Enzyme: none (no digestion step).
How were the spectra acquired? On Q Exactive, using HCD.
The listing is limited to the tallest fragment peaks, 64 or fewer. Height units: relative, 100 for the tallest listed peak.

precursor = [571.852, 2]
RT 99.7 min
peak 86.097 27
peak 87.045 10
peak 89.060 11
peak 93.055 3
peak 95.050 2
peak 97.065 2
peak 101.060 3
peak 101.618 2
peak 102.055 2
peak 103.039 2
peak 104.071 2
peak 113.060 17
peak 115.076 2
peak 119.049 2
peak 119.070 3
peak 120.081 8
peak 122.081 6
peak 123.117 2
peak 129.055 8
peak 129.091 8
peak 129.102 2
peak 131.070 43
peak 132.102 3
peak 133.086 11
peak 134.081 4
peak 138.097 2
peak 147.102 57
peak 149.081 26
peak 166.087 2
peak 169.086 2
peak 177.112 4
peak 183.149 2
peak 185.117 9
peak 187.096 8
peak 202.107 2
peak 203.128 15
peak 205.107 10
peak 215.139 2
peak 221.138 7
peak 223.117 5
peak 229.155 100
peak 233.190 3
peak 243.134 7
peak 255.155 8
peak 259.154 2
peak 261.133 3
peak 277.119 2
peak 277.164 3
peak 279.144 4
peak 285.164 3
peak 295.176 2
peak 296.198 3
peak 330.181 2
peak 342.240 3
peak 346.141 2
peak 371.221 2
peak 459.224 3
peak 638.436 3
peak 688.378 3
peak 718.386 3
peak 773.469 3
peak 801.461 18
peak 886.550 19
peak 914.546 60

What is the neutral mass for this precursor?
1141.689 Da. Working: subtract the proton mass 1.00728 from the m/z, then multiply by 2.

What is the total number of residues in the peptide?
10 residues in total.

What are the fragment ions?
132.102: y1+ +L, 229.155: y2+ +P, 342.240: y3+ +L, 277.119: b2+ +FE, 688.378: b6+, 801.461: b7+ +L, 914.546: b8+ +L, 773.469: a7+, 886.550: a8+, 86.097: Imm-L/I, 102.055: Imm-E, 120.081: Imm-F

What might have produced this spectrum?
FEARIALLPL, 95%

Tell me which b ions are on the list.
b2, b6, b7 and b8.

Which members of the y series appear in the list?
y1, y2 and y3.

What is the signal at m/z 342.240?
m/z 342.240 corresponds to y3+, i.e. the last 3 residues (LPL), charge 1+.

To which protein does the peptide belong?
NADH dehydrogenase [ubiquinone] 1 alpha subcomplex subunit 13 (NDUFA13, Q9P0J0), residues 65 to 74.